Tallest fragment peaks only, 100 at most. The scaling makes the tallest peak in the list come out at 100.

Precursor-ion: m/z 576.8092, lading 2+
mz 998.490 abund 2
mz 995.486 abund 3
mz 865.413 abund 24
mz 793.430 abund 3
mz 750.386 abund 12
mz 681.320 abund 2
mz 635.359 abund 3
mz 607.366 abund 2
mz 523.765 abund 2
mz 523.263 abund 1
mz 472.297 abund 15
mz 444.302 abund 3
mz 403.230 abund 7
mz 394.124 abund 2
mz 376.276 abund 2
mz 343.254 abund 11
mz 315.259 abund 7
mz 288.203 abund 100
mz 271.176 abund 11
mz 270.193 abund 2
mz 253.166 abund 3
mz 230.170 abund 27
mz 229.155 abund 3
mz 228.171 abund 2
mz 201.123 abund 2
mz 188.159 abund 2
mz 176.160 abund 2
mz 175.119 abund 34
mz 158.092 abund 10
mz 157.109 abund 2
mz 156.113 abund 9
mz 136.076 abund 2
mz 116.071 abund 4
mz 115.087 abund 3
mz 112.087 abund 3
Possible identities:
1. (tmt)-LEYDDLR, 0.95
Modified residues: a TMT 6/10/11-plex tag on the N-terminus | Calculated monoisotopic mass: 1151.6025 Da | Share of listed intensity explained: 87% | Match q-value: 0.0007 | Neutral mass: 1151.604 Da
Interpreted peaks: immonium R-NH3 112.087, immonium Y 136.076, y(1)-H2O 157.109, y(1)-NH3 158.092, y(1) 175.119, whole tag 230.170, y(2)-H2O 270.193, y(2)-NH3 271.176, y(2) 288.203, a(1) 315.259, b(1) 343.254, internal-YDD 394.124, y(3) 403.230, a(2) 444.302, b(2) 472.297, a(3) 607.366, b(3) 635.359, y(5) 681.320, b(4) 750.386, b(5) 865.413

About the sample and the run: organism=Mus musculus. Recorded for this sample: strain: C57BL/6 background; material: tibialis anterior muscle; health: mixed: healthy and Duchenne muscular dystrophy models; time: 16 weeks of age; multiplexed genotypes: wild type, mdx, mdx52 (3 mice each); fraction: IEF fraction 16. The proteins had been digested by trypsin. The instrument in this experiment was Q Exactive; ions were fragmented by HCD.